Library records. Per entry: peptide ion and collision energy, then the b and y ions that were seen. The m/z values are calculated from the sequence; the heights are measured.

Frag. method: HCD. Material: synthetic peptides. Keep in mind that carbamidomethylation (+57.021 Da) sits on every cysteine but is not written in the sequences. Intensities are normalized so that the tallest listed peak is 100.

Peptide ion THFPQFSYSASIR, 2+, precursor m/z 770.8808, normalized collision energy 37
175.119	9	y1
239.114	100	b2
288.203	1	y2
375.235	2	y3
386.182	45	b3
446.272	3	y4
533.304	5	y5
578.293	3	y10++
696.367	4	y6
783.400	10	y7
930.468	13	y8
1058.526	7	y9
1155.579	86	y10
1302.648	22	y11

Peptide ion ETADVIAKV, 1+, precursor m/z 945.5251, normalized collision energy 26
246.181	21	y2
317.218	41	y3
417.162	30	b4
430.302	29	y4
516.230	100	b5
529.371	19	y5
629.314	82	b6
700.351	54	b7
828.446	27	b8

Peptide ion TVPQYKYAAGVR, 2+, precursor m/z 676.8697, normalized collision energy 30
175.119	1	y1
201.123	3	b2
473.283	2	y5
528.285	2	y9++
576.812	100	y10++
626.346	1	y11++
636.346	6	y6
764.441	5	y7
927.505	10	y8
1055.563	2	y9
1152.616	12	y10

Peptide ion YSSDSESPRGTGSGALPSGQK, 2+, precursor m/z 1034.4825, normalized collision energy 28
147.113	2	y1
275.171	2	y2
332.193	10	y3
419.225	1	y4
516.278	100	y5
629.362	10	y6
656.852	2	y14++
669.236	2	b6
700.368	11	y15++
757.420	2	y8
776.847	2	b16++
808.405	65	y17++
825.374	1	b17++
844.452	1	y9
865.919	6	y18++
868.890	2	b18++
909.435	11	y19++
952.951	7	y20++
961.430	11	b20++
1009.422	5	b9
1059.543	4	y12
1311.545	1	b13
1312.697	6	y14
1399.729	4	y15
1439.603	7	b15
1552.687	35	b16

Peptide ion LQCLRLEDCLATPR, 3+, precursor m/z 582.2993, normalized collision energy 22
242.150	26	b2
272.172	2	y2
359.189	2	y6++
373.219	6	y3
402.181	4	b3
444.257	18	y4
457.250	4	b7++
514.763	3	b8++
515.265	2	b4
557.341	6	y5
594.779	9	b9++
615.817	6	y10++
651.321	5	b10++
672.359	13	y11++
686.839	3	b11++
717.371	4	y6
752.374	100	y12++
816.403	11	y13++
832.398	3	y7

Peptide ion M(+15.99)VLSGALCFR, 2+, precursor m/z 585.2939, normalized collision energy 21
175.119	3	y1
247.111	67	b2
322.187	5	y2
360.195	58	b3
447.227	18	b4
462.242	4	y8++
482.218	13	y3
504.249	1	b5
575.286	7	b6
595.302	13	y4
666.339	9	y5
688.370	6	b7
723.361	37	y6
810.393	100	y7
848.400	2	b8
923.477	90	y8
995.469	2	b9
1022.545	3	y9

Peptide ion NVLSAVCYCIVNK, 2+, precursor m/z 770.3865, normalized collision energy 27
147.113	12	y1
214.119	83	b2
261.156	20	y2
327.203	40	b3
360.224	21	y3
414.235	4	b4
473.308	8	y4
478.720	4	y7++
485.272	3	b5
528.254	5	y8++
584.340	13	b6
633.339	18	y5
663.831	14	y11++
796.402	20	y6
956.433	65	y7
1055.501	54	y8
1126.538	43	y9
1213.570	100	y10
1326.654	73	y11

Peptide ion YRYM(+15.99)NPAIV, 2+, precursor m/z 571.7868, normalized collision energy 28
118.086	5	y1
231.170	22	y2
372.660	20	b5++
399.260	3	y4
421.187	41	b6++
456.705	37	b7++
513.247	7	b8++
630.270	3	b4
744.313	69	b5
912.403	100	b7
1025.487	14	b8

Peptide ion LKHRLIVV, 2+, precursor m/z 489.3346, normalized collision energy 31
118.086	7	y1
217.155	16	y2
242.186	12	b2
268.177	2	b4++
324.719	18	b5++
368.745	19	y6++
379.245	2	b3
381.261	50	b6++
430.795	41	b7++
432.793	18	y7++
535.346	6	b4
599.424	13	y5
648.430	15	b5
736.483	100	y6
761.514	25	b6
860.583	7	b7
864.578	7	y7

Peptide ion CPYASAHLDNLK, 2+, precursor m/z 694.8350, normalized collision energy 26
147.113	21	y1
258.091	21	b2
260.197	7	y2
374.240	21	y3
421.154	71	b3
489.267	14	y4
492.191	43	b4
565.240	36	b10++
566.293	71	y10++
579.223	14	b5
602.351	21	y5
614.820	71	y11++
621.782	21	b11++
739.410	36	y6
810.447	36	y7
897.479	100	y8
900.403	14	b8
968.516	64	y9
1015.430	14	b9
1129.473	7	b10
1131.579	57	y10
1242.557	21	b11

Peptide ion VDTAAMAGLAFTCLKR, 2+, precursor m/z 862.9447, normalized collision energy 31
175.119	17	y1
215.103	12	b2
303.214	5	y2
316.150	19	b3
387.187	12	b4
416.298	3	y3
458.225	32	b5
533.297	4	y9++
568.816	7	y10++
576.329	8	y4
589.265	12	b6
634.336	11	y11++
660.302	7	b7
669.855	13	y12++
677.376	17	y5
705.373	6	y13++
717.324	6	b8
755.897	13	y14++
813.411	6	y15++
824.445	34	y6
895.482	60	y7
901.445	2	b10
1008.566	22	y8
1065.587	100	y9
1136.625	89	y10
1267.665	57	y11
1338.702	31	y12
1409.739	6	y13
1510.787	3	y14

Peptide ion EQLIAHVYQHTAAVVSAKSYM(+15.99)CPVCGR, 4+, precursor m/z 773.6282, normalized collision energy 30
175.119	30	y1
258.108	100	b2
371.193	60	b3
392.171	10	y3
588.292	80	y5
610.315	30	b10++
637.278	20	y10++
660.838	30	b11++
692.373	10	b6
716.312	30	y12++
731.875	40	b13++
748.323	60	y6
781.410	20	b14++
815.381	30	y14++
846.400	40	y22+++
850.899	40	y15++
886.418	90	y16++
907.773	20	y24+++
936.942	50	y17++
945.468	40	y25+++
1058.422	30	y8
1069.501	20	y19++
1145.454	40	y9